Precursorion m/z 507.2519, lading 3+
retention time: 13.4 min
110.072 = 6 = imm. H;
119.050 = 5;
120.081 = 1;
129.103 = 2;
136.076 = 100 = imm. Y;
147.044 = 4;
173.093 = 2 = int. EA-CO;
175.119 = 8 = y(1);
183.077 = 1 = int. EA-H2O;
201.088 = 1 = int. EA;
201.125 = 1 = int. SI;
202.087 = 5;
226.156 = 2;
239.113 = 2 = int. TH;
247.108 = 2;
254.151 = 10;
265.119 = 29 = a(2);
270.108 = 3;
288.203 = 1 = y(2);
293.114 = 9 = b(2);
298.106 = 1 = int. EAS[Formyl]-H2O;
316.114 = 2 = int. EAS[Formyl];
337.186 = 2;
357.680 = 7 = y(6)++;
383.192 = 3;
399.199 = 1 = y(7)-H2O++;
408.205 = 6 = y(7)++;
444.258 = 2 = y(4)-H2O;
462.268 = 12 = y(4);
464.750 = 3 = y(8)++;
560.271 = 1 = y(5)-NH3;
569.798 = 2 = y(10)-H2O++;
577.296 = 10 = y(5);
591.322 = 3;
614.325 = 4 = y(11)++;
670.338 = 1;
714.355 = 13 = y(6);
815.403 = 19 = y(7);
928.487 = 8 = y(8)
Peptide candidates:
1. YEAS[Formyl]ILTHDSSIR: 85%
Molecular formula: C65H102N18O24 | Theoretical neutral mass: 1518.7314 Da | Precursor error: +1.6 ppm | Explained intensity: 85% | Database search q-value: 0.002 | Residues whose order the peaks leave open: Y1-E2, A3-I5

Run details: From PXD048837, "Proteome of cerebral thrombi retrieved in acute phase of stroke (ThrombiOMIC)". The sample was prepared from Homo sapiens. Experimental condition: material: cerebral thrombus; clinical group: acute ischemic stroke with large vessel occlusion; treatment: mechanical thrombectomy; extract: gel portion 130-40 kDa, in-gel tryptic digest. The protease here was trypsin. The peptide ions were fragmented by HCD; the mass spectrometer was Q Exactive.